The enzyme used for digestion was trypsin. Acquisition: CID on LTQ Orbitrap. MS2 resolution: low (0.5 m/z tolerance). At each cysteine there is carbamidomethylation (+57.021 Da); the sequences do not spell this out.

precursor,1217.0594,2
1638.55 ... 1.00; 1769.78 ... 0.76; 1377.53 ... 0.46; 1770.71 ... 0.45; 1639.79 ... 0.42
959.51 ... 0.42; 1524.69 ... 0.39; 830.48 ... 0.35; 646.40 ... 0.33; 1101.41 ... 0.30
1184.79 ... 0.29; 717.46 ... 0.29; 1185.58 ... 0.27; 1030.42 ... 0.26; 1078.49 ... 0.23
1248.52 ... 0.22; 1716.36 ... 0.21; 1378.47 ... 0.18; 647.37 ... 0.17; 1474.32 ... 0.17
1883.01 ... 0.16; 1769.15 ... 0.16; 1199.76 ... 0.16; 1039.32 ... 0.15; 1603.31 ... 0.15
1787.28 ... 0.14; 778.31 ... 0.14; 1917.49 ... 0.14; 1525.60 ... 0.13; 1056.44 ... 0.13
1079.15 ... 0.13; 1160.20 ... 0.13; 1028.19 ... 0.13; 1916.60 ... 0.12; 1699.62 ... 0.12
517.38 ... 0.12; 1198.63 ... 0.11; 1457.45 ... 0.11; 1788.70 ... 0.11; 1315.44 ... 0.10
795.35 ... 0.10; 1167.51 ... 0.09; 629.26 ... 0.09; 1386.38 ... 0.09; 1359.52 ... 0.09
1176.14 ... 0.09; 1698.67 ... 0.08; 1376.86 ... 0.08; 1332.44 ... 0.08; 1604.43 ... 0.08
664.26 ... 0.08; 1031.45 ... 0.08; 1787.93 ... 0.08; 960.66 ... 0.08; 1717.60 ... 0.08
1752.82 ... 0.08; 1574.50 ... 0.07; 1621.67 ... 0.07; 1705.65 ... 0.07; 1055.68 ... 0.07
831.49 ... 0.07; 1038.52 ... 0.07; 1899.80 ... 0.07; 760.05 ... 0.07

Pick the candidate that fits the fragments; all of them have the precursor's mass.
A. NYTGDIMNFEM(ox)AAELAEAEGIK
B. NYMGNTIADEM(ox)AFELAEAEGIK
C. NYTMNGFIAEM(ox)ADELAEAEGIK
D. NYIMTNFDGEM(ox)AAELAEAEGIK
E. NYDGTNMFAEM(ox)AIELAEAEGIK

A, peptide NYTGDIMNFEM(ox)AAELAEAEGIK.

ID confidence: 99%
Matched peaks: [(517.38, "y5"), (646.40, "y6"), (717.46, "y7"), (830.48, "y8"), (959.51, "y9"), (1030.42, "y10"), (1101.41, "y11"), (1248.52, "y12"), (1377.53, "y13"), (1524.69, "y14"), (1638.55, "y15"), (1769.78, "y16"), (1883.01, "y17"), (1078.49, "y20²⁺"), (1160.20, "y21²⁺"), (664.26, "b6"), (795.35, "b7"), (1056.44, "b9"), (1332.44, "b11"), (1474.32, "b13"), (1787.93, "b16"), (1916.60, "b17"), (629.26, "y6-NH3"), (1359.52, "y13-H2O"), (1621.67, "y15-NH3"), (1752.82, "y16-NH3"), (778.31, "b7-NH3"), (1038.52, "b9-H2O"), (1039.32, "b9-NH3"), (1167.51, "b10-H2O"), (1315.44, "b11-NH3"), (1386.38, "b12-NH3"), (1457.45, "b13-NH3"), (1698.67, "b15-H2O"), (1699.62, "b15-NH3"), (1899.80, "b17-NH3"), (647.37, "y6 iso1"), (831.49, "y8 iso1"), (960.66, "y9 iso1"), (1031.45, "y10 iso1"), (1378.47, "y13 iso1"), (1525.60, "y14 iso1"), (1770.71, "y16 iso1"), (1917.49, "b17 iso1")]